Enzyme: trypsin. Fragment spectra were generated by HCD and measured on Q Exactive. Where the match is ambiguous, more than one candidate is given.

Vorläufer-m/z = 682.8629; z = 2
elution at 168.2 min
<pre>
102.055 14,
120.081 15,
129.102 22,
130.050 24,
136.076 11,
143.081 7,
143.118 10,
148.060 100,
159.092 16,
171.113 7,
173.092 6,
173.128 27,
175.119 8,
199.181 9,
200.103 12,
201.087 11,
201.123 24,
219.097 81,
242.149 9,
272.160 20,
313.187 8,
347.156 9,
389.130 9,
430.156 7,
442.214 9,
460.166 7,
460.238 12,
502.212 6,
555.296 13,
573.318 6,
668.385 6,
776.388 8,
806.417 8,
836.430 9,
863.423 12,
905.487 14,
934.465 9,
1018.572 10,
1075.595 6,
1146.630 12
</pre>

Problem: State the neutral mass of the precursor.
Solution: The m/z less the proton mass (1.00728), all multiplied by 2, is 1363.711 Da.

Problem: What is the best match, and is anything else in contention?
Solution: LKGYSAWVLGAAE
Probability correct: 99%

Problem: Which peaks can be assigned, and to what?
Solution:
- y1, 148.060
- y2, 219.097
- y4, 347.156
- y5, 460.238
- b7, 806.417
- b8, 905.487
- b9, 1018.572
- b10, 1075.595
- b11, 1146.630
- y1-H2O, 130.050
- y2-H2O, 201.087
- internal AA, 143.081
- internal LG-CO, 143.118
- internal LG, 171.113
- internal GAA, 200.103
- internal LGA, 242.149
- internal LGAA, 313.187
- immonium E, 102.055
- immonium Y, 136.076
- immonium W, 159.092

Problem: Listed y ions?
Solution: y1, y2, y4 and y5.

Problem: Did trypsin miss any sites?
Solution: 1, located after K2.

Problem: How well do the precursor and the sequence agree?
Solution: Theoretical m/z = 682.8641, thus error = -1.7 ppm.